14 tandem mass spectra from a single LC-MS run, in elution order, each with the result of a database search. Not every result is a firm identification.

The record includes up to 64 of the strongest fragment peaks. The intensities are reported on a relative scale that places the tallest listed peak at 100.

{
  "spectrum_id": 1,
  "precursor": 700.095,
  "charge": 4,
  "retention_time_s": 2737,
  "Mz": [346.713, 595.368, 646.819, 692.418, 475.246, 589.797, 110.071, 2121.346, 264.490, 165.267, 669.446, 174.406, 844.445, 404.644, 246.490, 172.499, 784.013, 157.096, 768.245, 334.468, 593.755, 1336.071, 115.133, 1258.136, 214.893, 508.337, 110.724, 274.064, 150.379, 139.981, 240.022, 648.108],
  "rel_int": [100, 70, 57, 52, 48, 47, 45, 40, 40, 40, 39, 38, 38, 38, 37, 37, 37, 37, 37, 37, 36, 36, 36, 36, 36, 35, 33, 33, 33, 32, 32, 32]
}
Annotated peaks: 110.071 (immonium H), 346.713 (y4(2+)), 475.246 (b7(2+)), 508.337 (y2), 589.797 (b9(2+)), 595.368 (y3), 646.819 (b10(2+)), 692.418 (y4)
Match: (+304.21)-GGQAHHGTQNPSQDQGNSPSGK(+304.21)
Match confidence: highly likely, 90%
Alternatives: -
Modifications: a TMTpro tag on the N-terminus and a TMTpro tag on K22
Organism: Homo sapiens

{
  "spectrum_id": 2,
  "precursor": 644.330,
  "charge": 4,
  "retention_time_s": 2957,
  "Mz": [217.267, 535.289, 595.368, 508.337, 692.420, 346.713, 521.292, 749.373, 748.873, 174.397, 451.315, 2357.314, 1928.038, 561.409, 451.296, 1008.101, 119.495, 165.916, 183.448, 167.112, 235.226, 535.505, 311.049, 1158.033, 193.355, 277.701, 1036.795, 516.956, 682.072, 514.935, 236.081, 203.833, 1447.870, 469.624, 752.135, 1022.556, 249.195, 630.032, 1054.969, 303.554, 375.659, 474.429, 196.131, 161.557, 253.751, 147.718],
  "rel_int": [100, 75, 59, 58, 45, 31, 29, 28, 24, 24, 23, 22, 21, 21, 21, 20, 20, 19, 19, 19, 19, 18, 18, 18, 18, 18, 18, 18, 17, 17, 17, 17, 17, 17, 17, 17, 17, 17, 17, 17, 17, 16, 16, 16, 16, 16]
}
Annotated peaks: 346.713 (y4(2+)), 451.315 (y1), 508.337 (y2), 535.289 (b7(2+)), 595.368 (y3), 692.420 (y4), 748.873 (b11(2+)), 749.373 (b11(2+) M+1)
Match: (+304.21)-AHRGTQNPSQDQGNSPSGK(+304.21)
Match confidence: highly likely, 90%
Alternatives: -
Modifications: a TMTpro tag on the N-terminus and a TMTpro tag on K19
Organism: Homo sapiens

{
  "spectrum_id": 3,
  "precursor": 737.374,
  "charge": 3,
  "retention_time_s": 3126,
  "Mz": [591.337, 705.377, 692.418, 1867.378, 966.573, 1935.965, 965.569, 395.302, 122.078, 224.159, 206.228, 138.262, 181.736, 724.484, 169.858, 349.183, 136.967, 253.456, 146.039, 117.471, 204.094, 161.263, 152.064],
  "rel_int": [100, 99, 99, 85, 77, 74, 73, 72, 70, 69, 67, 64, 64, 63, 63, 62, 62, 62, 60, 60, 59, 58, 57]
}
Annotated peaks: 591.337 (b3), 692.418 (y4), 705.377 (b4)
Match: (+304.21)-GTQNPSQDQGNSPSGK(+304.21)
Match confidence: about even, 60%
Alternatives: -

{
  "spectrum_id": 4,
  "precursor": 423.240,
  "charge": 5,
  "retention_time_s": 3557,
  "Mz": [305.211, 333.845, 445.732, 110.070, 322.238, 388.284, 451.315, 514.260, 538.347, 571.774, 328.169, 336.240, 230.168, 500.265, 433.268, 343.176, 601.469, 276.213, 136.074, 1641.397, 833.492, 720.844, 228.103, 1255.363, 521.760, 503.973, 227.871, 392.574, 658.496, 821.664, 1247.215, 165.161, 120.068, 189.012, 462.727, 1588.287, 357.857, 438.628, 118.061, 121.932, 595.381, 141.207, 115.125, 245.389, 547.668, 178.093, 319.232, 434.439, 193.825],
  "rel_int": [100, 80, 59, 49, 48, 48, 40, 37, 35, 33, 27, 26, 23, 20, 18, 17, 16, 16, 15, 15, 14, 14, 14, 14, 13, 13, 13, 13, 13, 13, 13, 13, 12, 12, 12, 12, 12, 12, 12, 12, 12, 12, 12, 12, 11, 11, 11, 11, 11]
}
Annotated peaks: 110.070 (immonium H), 305.211 (intact tag), 343.176 (b6(3+)), 433.268 (b1), 445.732 (b5(2+)), 451.315 (y1), 514.260 (b6(2+)), 538.347 (y2), 571.774 (b7(2+))
Match: (+304.21)-QEGRDHDK(+304.21)SK(+304.21)
Match confidence: highly likely, 90%
Alternatives: -
Modifications: a TMTpro tag on the N-terminus, a TMTpro tag on K8 and a TMTpro tag on K10

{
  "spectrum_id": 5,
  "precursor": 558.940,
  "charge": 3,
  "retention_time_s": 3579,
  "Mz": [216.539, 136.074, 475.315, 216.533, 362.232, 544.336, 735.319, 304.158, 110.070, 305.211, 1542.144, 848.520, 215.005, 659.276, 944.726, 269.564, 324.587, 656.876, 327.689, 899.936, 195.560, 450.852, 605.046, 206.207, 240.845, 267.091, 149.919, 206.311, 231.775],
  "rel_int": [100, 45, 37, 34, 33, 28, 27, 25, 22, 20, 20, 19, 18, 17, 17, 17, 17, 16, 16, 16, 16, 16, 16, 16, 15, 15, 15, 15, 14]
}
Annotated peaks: 136.074 (immonium Y), 304.158 (y2), 362.232 (b1), 475.315 (b2), 544.336 (b3-H2O), 735.319 (y6)
Match: (+304.21)-GISSQYSNTEER
Match confidence: more likely than not, 65%
Alternatives: -

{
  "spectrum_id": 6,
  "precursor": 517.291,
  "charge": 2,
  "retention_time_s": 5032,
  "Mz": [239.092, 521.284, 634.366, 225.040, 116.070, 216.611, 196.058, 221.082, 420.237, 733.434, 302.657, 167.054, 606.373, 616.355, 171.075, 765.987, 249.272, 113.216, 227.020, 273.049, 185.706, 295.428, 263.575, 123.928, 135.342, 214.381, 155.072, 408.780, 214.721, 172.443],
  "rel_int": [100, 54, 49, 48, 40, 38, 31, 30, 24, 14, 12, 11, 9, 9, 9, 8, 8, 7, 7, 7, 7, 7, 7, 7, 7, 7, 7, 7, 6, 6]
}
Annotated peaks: 116.070 (y1), 420.237 (b1), 521.284 (b2), 606.373 (a3), 616.355 (b3-H2O), 634.366 (b3), 733.434 (b4)
Match: (+304.21)-DTIVANP
Match confidence: more likely than not, 75%
Alternatives: -

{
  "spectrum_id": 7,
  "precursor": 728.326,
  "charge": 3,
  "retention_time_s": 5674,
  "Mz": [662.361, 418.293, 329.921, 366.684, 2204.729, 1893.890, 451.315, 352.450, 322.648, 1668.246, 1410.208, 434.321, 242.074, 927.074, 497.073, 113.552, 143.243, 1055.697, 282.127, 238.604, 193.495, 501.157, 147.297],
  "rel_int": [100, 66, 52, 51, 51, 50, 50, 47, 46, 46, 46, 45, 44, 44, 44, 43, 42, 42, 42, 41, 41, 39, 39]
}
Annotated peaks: no ion series assigned
Match: unassigned

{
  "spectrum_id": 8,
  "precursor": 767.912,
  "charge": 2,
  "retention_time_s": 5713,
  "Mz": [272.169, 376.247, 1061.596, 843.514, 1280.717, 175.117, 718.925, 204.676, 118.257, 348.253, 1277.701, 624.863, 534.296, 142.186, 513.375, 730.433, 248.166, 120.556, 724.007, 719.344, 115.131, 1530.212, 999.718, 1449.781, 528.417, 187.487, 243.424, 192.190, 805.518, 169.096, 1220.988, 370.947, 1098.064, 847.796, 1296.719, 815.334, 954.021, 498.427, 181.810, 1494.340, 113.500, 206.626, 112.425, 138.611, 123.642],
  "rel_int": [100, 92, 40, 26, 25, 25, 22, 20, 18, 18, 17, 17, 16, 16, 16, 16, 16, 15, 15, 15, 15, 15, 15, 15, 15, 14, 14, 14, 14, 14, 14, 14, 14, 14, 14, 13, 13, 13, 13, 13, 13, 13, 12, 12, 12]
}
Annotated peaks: 175.117 (y1), 272.169 (y2), 348.253 (a1), 376.247 (b1), 718.925 (parent-H3PO4(2+)), 730.433 (b5), 843.514 (b6), 1061.596 (y11-H3PO4)
Match: (+304.21)-APASVLPAAT(+79.97)PR
Match confidence: highly likely, 90%
Alternatives: -
Modifications: a TMTpro tag on the N-terminus and phosphorylation on T10
Organism: Homo sapiens

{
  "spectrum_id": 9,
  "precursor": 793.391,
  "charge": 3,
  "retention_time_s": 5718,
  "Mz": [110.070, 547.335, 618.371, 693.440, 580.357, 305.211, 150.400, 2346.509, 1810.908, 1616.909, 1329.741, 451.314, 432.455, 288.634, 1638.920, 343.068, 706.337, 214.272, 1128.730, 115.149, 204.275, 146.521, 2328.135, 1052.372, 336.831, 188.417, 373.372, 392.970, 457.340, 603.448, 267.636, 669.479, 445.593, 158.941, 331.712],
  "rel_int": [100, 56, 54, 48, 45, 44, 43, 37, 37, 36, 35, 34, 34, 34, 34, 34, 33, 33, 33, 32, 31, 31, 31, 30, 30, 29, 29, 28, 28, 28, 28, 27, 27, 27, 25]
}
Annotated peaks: 110.070 (immonium H), 305.211 (intact tag), 451.314 (y1), 547.335 (b2), 580.357 (y2), 618.371 (b3), 693.440 (y3)
Match: (+304.21)-LEAHS(+79.97)EM(+15.99)GSTEILEK(+304.21)
Match confidence: about even, 50%
Alternatives: (+304.21)-LEAHSEM(+15.99)GS(+79.97)TEILEK(+304.21) (less likely, 20%); (+304.21)-LEAHSEM(+15.99)GST(+79.97)EILEK(+304.21) (less likely, 15%)
Organism: Homo sapiens

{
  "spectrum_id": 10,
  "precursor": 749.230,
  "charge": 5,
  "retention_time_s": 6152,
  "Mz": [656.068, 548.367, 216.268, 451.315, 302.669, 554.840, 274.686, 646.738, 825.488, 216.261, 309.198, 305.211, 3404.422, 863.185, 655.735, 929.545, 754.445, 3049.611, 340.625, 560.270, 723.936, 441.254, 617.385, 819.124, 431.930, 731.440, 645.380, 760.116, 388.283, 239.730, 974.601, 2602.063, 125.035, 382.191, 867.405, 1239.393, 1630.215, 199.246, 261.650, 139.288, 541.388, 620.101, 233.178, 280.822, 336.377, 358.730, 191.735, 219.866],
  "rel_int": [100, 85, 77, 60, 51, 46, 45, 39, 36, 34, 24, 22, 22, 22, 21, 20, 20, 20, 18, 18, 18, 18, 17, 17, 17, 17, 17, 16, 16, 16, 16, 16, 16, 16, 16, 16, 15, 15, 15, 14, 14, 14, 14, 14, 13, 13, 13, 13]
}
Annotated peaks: 274.686 (y2(2+)), 305.211 (intact tag), 309.198 (y3-H3PO4(2+)), 358.730 (y4-H3PO4(2+)), 451.315 (y1), 548.367 (y2), 554.840 (b4(2+)), 617.385 (y3-H3PO4), 656.068 (b9(3+)), 723.936 (b7(2+)), 760.116 (b12(3+)), 825.488 (b14(3+)), 863.185 (b15(3+)), 929.545 (b17(3+)), 974.601 (b9-H2O(2+))
Match: (+304.21)-ELEK(+304.21)PIQSK(+304.21)PQSPVIQAAAVS(+79.97)PK(+304.21)
Match confidence: almost certain, 99%
Alternatives: -
Modifications: a TMTpro tag on the N-terminus, a TMTpro tag on K4, a TMTpro tag on K9, phosphorylation on S21 and a TMTpro tag on K23
Organism: Homo sapiens

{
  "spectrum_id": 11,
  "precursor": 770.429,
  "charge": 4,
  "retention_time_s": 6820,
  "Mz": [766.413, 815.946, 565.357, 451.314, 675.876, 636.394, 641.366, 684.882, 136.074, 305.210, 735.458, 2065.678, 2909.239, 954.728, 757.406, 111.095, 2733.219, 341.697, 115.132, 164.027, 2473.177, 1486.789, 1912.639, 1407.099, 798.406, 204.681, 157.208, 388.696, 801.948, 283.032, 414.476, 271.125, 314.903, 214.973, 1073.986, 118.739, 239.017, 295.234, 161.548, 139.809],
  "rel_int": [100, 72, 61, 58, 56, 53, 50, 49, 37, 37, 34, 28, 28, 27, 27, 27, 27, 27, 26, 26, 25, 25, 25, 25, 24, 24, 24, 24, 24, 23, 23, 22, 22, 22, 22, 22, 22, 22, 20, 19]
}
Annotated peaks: 136.074 (immonium Y), 305.210 (intact tag), 451.314 (y1), 565.357 (y2), 636.394 (y3), 641.366 (b7(2+)), 675.876 (b8-H2O(2+)), 684.882 (b8(2+)), 735.458 (y4), 757.406 (b9-H2O(2+)), 766.413 (b9(2+)), 815.946 (b10(2+))
Match: (+304.21)-K(+304.21)QGGSQSSYVLQTEELVANK(+304.21)
Match confidence: highly likely, 90%
Alternatives: -
Modifications: a TMTpro tag on the N-terminus, a TMTpro tag on K1 and a TMTpro tag on K20
Organism: Homo sapiens

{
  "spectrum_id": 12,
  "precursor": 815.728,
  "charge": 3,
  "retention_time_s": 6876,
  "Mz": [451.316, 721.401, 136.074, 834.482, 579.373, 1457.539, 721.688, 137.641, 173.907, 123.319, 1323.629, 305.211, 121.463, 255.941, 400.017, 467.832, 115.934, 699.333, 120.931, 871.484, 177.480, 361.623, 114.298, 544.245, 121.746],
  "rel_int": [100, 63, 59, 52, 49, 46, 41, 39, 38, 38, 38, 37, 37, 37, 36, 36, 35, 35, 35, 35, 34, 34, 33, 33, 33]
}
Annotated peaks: 136.074 (immonium Y), 451.316 (y1), 579.373 (y2), 721.401 (b4), 834.482 (b5)
Match: (+304.21)-TSLDIEEY(+79.97)SDTEVQK(+304.21)
Match confidence: about even, 50%
Alternatives: (+304.21)-TSLDIEEYSDT(+79.97)EVQK(+304.21) (less likely, 20%); (+304.21)-TSLDIEEYS(+79.97)DTEVQK(+304.21) (less likely, 20%)
Organism: Homo sapiens

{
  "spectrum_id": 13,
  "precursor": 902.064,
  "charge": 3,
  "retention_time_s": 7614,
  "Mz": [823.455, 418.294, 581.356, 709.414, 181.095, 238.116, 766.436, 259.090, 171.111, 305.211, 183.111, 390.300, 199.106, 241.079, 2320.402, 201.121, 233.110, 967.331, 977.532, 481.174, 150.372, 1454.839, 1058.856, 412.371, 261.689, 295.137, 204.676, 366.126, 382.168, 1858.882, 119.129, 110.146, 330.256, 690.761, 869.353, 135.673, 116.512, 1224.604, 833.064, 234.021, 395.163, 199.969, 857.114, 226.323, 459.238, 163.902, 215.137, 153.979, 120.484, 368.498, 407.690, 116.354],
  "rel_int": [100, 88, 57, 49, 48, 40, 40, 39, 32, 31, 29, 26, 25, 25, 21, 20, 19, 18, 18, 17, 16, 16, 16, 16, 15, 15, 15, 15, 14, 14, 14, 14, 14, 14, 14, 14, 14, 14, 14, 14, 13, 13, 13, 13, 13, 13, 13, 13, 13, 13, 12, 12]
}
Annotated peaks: 233.110 (y2), 305.211 (intact tag), 390.300 (a1), 418.294 (b1), 581.356 (b2), 709.414 (b3), 766.436 (b4), 823.455 (b5), 977.532 (b7)
Match: (+304.21)-LYQGGPGGGSGGGGSGAS(+79.97)GGPTIEEVD
Match confidence: less likely, 25%
Alternatives: (+304.21)-LYQGGPGGGSGGGGSGASGGPT(+79.97)IEEVD (less likely, 25%); (+304.21)-LYQGGPGGGS(+79.97)GGGGSGASGGPTIEEVD (less likely, 20%); (+304.21)-LYQGGPGGGSGGGGS(+79.97)GASGGPTIEEVD (less likely, 20%)
Organism: Homo sapiens

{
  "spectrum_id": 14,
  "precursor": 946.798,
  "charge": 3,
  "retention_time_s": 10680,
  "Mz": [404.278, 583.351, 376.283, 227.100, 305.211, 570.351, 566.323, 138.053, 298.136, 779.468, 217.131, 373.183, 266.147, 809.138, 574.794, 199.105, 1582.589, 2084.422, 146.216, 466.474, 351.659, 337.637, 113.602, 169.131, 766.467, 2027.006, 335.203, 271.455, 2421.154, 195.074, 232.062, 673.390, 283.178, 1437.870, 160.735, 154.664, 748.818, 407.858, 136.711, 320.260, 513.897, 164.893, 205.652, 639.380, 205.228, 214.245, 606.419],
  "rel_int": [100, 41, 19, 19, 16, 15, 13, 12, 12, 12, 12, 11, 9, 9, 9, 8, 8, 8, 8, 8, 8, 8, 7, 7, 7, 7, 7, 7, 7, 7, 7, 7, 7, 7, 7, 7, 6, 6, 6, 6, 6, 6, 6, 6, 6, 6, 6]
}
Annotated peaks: 283.178 (y5-H2O(2+)), 376.283 (a1), 404.278 (b1), 566.323 (y5-NH3), 570.351 (b3-H3PO4), 583.351 (y5), 766.467 (b5-H3PO4), 779.468 (y7)
Match: (+304.21)-VPS(+79.97)PVPEAPFQSEM(+15.99)YPVPPITR
Match confidence: about even, 55%
Alternatives: -

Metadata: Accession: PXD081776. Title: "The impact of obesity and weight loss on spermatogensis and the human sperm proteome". The sample material stems from Homo sapiens. Obese participants were followed before and 3 and 6 months after bariatric surgery, and compared with normal-weight controls. Sperm and seminal fluid proteomes and phosphoproteomes were measured with TMT labelling. Sonication, trypsin digestion (S-trap), TMTpro labelling with global internal standard, Fe(III)-NTA phosphopeptide enrichment, high-pH fractionation, nanoLC (180 min gradient) on Q Exactive HF-X. Digestion enzyme: trypsin. The fragments were produced by HCD.